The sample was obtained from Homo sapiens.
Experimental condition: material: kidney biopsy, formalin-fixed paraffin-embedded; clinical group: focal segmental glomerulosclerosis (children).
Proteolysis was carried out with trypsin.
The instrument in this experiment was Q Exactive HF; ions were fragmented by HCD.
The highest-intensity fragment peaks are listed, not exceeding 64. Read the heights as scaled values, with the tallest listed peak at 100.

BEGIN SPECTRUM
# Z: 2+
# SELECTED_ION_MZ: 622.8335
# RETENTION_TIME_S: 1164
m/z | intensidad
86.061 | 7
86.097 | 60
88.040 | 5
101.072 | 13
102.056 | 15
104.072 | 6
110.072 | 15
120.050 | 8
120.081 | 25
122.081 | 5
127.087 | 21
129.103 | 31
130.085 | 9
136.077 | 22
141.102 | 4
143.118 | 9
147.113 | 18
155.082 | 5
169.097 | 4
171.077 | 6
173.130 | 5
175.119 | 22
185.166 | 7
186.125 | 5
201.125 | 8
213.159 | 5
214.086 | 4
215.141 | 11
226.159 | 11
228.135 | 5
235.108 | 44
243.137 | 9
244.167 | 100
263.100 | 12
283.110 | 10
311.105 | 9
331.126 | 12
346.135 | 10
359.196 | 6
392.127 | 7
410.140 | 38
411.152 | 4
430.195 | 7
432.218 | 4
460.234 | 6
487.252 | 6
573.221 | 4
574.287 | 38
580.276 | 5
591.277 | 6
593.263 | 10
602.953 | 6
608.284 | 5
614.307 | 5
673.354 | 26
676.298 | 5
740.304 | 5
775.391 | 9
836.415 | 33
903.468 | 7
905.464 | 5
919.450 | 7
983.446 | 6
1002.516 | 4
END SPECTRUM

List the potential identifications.
* ELVQTEIQER | very high, 98%

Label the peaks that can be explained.
imm L/I (86.097) | imm Q (101.072) | a1 (102.056) | y1 (175.119) | a2 (215.141) | b2 (243.137) | y3 (432.218) | p-17^2 (614.307) | y6 (775.391) | y7 (903.468) | y8 (1002.516)
Likely interfering peptide: DFM(ox)YVSQDPK [z=2] - y1 (147.113) | y2 (244.167) | b3 (410.140) | y4 (487.252) | y6 (673.354) | y7 (836.415) | y8 (983.446)